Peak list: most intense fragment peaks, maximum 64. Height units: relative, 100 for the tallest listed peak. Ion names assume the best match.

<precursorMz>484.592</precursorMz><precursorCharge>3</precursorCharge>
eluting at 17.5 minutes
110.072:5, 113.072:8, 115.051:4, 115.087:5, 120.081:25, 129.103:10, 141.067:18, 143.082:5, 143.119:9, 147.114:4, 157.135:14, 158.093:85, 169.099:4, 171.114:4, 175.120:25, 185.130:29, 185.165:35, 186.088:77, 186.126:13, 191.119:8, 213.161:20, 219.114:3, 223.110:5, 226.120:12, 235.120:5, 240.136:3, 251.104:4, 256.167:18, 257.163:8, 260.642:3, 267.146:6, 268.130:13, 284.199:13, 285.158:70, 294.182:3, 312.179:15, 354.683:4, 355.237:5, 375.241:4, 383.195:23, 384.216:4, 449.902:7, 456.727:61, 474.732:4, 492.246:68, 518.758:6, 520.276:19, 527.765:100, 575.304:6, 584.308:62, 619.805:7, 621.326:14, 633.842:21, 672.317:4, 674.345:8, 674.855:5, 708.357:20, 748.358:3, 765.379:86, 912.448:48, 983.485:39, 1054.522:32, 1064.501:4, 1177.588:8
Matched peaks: 110.072 is imm(H), 115.087 is int AA-CO, 120.081 is imm(F), 143.082 is int AA, 143.119 is int AV-CO, 157.135 is int IA-CO, 158.093 is a2, 171.114 is int AV, 175.120 is y1, 185.130 is int IA, 185.165 is int VI-CO, 186.088 is b2, 191.119 is int AF-CO, 213.161 is int VI, 219.114 is int AF, 256.167 is int IAA, 257.163 is a3, 260.642 is y4^2+, 267.146 is b3-H2O, 268.130 is b3-NH3, 284.199 is int AVI, 285.158 is b3, 312.179 is y2, 354.683 is y6^2+, 355.237 is int AVIA, 383.195 is y7^2+, 456.727 is y8^2+, 492.246 is y9^2+, 518.758 is y10-H2O^2+, 520.276 is y4, 527.765 is y10^2+, 575.304 is y11-H2O^2+, 584.308 is y11^2+, 621.326 is y5, 633.842 is y12^2+, 708.357 is y6, 748.358 is y7-NH3, 765.379 is y7, 912.448 is y8, 983.485 is y9, 1054.522 is y10
Suggested sequence: NAVIAAFGSTHAHR
Conf.: 0.99
Bond coverage: 11 of 13
Measured neutral mass: 1450.754 Da

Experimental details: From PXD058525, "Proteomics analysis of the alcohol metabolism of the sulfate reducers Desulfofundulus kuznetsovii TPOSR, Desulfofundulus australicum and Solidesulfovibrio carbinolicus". Conditions of this sample: material: cells; genotype: wild type; treatment: electron donor: methanol; dose: 20 mM; medium: sulfate basal medium with cobalt and vitamin B12; time: mid-exponential phase. Digestion enzyme: trypsin. Run on Orbitrap Exploris 480, fragmented with HCD.